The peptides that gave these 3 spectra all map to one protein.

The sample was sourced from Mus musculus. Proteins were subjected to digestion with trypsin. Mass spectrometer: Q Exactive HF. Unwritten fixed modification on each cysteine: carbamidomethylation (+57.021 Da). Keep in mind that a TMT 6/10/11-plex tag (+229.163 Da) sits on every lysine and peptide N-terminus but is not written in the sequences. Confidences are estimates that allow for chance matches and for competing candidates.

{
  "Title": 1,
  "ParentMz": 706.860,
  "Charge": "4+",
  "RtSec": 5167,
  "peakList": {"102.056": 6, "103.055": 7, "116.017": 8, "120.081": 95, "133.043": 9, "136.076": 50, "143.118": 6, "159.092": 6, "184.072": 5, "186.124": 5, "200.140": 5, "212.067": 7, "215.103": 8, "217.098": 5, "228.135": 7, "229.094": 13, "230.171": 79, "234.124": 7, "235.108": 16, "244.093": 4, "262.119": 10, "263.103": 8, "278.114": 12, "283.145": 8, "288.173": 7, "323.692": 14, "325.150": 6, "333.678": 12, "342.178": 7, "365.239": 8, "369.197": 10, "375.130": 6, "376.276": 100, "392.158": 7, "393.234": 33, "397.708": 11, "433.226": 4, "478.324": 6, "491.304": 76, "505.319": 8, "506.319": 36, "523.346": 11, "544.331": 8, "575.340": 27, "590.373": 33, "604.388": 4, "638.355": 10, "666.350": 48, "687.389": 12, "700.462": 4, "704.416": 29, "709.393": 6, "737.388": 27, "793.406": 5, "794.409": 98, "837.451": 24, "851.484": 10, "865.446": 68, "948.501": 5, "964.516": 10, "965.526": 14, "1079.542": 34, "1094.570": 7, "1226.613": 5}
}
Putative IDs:
1) YLCAGAVDFYNNLENFNVDK (99%)
Labelled peaks: 102.056: imm E; 120.081: imm F; 133.043: imm C(cam); 136.076: imm Y; 200.140: int. NL-CO; 215.103: int. VD; 228.135: int. NL; 229.094: int. NN; 230.171: cleaved tag; 234.124: int. NF-CO; 235.108: int. DF-CO; 244.093: int. EN; 262.119: int. NF; 263.103: int. DF; 278.114: int. YN; 342.178: int. NNL; 365.239: a1; 376.276: y1; 392.158: int. YNN; 393.234: b1; 478.324: a2; 491.304: y2; 506.319: b2; 590.373: y3; 638.355: a3; 666.350: b3; 687.389: y4-NH3; 704.416: y4; 709.393: a4; 737.388: b4; 794.409: b5; 837.451: a6; 851.484: y5; 865.446: b6; 948.501: y6-NH3; 964.516: b7; 965.526: y6; 1079.542: b8; 1094.570: y7; 1226.613: b9

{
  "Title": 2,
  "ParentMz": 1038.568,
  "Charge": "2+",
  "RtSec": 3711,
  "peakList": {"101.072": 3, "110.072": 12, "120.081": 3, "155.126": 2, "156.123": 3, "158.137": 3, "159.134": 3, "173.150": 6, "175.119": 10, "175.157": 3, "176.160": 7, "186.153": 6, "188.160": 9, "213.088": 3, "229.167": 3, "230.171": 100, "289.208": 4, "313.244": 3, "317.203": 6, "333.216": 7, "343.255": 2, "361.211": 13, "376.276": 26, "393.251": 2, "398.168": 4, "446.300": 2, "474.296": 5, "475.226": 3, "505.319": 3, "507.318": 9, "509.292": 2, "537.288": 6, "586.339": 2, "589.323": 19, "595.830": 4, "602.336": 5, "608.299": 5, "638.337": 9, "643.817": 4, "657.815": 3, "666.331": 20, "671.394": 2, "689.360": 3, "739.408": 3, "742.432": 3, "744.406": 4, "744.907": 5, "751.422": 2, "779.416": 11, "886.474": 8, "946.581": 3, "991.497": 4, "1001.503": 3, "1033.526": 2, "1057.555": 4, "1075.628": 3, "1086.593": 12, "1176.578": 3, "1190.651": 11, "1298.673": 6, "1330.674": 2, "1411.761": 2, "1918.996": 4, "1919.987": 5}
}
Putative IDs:
1) MLDKEDFTMMK (99%)
Labelled peaks: 120.081: imm F; 230.171: cleaved tag; 333.216: a1; 361.211: b1; 376.276: y1; 446.300: a2; 474.296: b2; 507.318: y2; 589.323: b3; 595.830: b6++; 602.336: int. DKE; 739.408: y4; 744.406: y8++; 744.907: y8++ M+1; 886.474: y5; 946.581: b4; 1001.503: y6; 1075.628: b5; 1190.651: b6

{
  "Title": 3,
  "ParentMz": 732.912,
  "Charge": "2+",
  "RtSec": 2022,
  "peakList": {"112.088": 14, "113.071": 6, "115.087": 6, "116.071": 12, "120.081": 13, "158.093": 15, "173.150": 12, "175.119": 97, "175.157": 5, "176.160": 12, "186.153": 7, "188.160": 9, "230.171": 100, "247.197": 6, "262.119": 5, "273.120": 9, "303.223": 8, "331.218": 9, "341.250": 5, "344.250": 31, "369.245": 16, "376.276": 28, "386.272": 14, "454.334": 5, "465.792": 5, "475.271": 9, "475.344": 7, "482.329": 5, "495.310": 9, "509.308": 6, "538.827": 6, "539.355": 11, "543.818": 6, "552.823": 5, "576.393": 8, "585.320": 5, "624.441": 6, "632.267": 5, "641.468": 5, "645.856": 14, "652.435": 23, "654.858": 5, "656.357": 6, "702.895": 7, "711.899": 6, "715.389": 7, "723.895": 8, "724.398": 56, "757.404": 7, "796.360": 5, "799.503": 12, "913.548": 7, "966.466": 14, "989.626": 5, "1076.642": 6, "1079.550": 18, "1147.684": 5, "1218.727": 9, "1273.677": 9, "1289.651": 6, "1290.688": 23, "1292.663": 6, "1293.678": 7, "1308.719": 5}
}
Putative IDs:
1) RIGLFNSSADR (99%)
Labelled peaks: 112.088: imm R-NH3; 120.081: imm F; 158.093: y1-NH3; 175.119: y1; 230.171: cleaved tag; 262.119: int. FN; 273.120: y2-NH3; 386.272: b1; 465.792: b6++; 482.329: b2-NH3; 509.308: b7++; 539.355: b3-NH3; 543.818: b8-H2O++; 552.823: b8++; 632.267: y6-NH3; 645.856: b10++; 652.435: b4-NH3; 724.398: precursor-NH3++; 796.360: y7; 799.503: b5-NH3; 913.548: b6-NH3; 966.466: y9; 1079.550: y10; 1273.677: b10-NH3

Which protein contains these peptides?
Glycogen [starch] synthase, muscle (Gys1, Q9Z1E4).

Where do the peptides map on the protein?
YLCAGAVDFYNNLENFNVDK (212-231), MLDKEDFTMMK (419-429), RIGLFNSSADR (462-472).

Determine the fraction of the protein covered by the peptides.
42 of its 738 residues (6%).